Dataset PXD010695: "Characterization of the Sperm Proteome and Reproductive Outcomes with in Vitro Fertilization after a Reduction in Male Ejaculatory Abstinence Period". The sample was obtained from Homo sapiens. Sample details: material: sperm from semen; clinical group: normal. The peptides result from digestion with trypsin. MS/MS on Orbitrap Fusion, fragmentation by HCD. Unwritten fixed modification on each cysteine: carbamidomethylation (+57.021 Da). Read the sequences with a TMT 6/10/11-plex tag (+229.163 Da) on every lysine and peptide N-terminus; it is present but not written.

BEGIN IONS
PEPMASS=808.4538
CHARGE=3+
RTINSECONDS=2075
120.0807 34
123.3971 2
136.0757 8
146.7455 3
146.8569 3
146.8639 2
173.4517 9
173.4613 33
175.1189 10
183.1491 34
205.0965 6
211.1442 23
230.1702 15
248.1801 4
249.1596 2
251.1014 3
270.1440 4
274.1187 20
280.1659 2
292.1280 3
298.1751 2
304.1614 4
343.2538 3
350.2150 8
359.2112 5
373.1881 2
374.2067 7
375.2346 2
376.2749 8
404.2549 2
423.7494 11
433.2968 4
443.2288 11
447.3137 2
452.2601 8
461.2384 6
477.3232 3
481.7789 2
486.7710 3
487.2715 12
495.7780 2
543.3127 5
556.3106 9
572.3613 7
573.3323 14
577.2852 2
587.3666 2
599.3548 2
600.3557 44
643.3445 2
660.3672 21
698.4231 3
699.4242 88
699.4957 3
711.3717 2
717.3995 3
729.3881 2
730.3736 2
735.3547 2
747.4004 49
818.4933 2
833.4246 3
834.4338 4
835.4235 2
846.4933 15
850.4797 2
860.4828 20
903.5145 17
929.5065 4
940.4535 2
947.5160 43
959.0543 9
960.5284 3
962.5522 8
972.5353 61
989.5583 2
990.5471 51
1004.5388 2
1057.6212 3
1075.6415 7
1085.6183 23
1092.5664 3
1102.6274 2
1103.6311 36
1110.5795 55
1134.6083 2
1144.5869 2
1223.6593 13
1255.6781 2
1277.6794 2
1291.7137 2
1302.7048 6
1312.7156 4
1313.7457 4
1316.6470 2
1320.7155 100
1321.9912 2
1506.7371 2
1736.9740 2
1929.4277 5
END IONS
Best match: EAGIVFGSLPIYSISSPTSLR
Probability: 99%
Modifications: only the fixed ones
Formula: C108[13C]4H180N25[15N]O33
Calculated mass: 2422.3311 Da
Error: +3.5 ppm
Bonds covered: 17 of 20
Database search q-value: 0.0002
Source protein: WD repeat-containing protein 64 (WDR64, B1ANS9)
Protein positions: 1004-1024
Organism: Homo sapiens
Observed mass: 2422.340 Da
Assigned peaks:
y12	1320.7155
b5	699.4242
b8-H2O	972.5353
y10	1110.5795
b8	990.5471
y7	747.4004
b4	600.3557
y9	947.5160
b9	1103.6311
int LP-CO	183.1491
F immonium	120.0807
b9-H2O	1085.6183
int LP	211.1442
y6	660.3672
y8	860.4828
int FGS-H2O	274.1187
b7	903.5145
cleaved tag	230.1702
b6	846.4933
y5	573.3323
y11	1223.6593
b3	487.2715
y1	175.1189
y5-NH3	556.3106
Y immonium	136.0757
a8	962.5522
y7 2+	374.2067
a9	1075.6415
a4	572.3613
y12-H2O	1302.7048
int FG	205.0965
int PIYS	461.2384
b1	359.2112
y9-H2O	929.5065
y10-H2O	1092.5664
int FGS	292.1280
y13 2+	717.3995
int YS	251.1014
y18-NH3 2+	960.5284
y7-NH3	730.3736
y6-NH3	643.3445
int SLP-H2O	280.1659
int SLP	298.1751
y7-H2O	729.3881
a6	818.4933
y3	375.2346